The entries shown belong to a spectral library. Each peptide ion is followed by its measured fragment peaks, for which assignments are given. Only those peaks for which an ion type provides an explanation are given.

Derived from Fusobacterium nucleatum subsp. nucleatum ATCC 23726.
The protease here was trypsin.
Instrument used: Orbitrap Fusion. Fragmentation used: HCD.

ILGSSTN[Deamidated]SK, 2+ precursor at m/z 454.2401
129.102, int 100 y1-H2O+
130.086, int 36 y1-NH3+
147.113, int 65 y1+
199.181, int 76 a2+
234.145, int 94 y2+
258.145, int 20 internal-LGS
349.172, int 41 y3+
541.299, int 52 b6-H2O+
681.305, int 38 y7+
How sure: 0.99